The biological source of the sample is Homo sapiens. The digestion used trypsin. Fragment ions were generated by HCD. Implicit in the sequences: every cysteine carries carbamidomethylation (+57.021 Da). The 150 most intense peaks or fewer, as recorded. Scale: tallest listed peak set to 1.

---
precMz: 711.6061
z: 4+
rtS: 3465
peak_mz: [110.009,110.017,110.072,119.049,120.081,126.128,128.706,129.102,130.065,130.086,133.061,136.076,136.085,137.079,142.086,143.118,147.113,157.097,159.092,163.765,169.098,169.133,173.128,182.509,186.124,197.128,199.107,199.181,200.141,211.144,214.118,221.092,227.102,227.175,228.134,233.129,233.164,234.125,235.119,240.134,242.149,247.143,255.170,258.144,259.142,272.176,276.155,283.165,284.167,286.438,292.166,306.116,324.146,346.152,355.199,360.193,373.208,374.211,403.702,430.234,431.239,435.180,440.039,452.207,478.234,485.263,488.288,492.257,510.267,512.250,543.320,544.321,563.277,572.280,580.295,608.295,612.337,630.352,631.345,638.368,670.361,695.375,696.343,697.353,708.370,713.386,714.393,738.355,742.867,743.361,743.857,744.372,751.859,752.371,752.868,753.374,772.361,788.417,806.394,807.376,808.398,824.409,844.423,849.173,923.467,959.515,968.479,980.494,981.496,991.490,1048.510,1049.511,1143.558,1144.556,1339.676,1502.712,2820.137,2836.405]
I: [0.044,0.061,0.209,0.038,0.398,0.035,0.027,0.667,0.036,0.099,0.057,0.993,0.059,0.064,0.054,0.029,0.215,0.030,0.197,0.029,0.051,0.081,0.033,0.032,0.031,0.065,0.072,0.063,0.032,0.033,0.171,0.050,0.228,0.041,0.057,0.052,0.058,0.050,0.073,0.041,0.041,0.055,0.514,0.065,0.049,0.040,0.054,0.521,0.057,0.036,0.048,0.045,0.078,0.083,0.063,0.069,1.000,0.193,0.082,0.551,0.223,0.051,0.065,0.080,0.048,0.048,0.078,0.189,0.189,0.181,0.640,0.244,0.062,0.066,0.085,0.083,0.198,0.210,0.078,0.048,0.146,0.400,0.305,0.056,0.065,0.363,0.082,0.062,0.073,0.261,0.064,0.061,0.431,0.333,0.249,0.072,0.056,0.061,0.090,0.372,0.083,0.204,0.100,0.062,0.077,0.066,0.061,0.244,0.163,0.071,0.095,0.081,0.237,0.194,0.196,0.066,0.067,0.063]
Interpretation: [+42.0106]-IEFISTMEGYKYPVYGVQWHPEK (probable)
Elemental formula: C135H191N29O37S | Precursor mass error: +9.7 ppm | Bonds covered: 10 of 22 | Source protein: Gamma-glutamyl hydrolase (GGH, Q92820) | Residues: 225-247 | Stretches of unproven order: I1-Y12, P13-V14
Annotation: 110.07 Imm-H | 120.08 Imm-F | 129.10 y1-18 | 130.09 y1-17 | 136.08 Imm-Y | 137.08 Imm-Y iso1 | 147.11 y1 | 159.09 Imm-W | 258.14 y2-18 | 276.16 y2 | 355.20 y3-18 | 360.19 int YPV | 373.21 y3 | 374.21 y3 iso1 | 403.70 y6-18^2+ | 452.21 int QWH | 488.29 int KYPV | 492.26 y4-18 | 510.27 y4 | 512.25 int GYKY | 563.28 y9-18^2+ | 572.28 y9^2+ | 696.34 y5 | 697.35 y5 iso1 | 742.87 y12-18^2+ | 743.36 y12-17^2+ | 743.86 y12-17^2+ iso1 | 806.39 y6-18 | 807.38 y6-17 | 824.41 y6 | 923.47 y7 | 980.49 y8 | 981.50 y8 iso1 | 1143.56 y9 | 1144.56 y9 iso1 | 1339.68 y11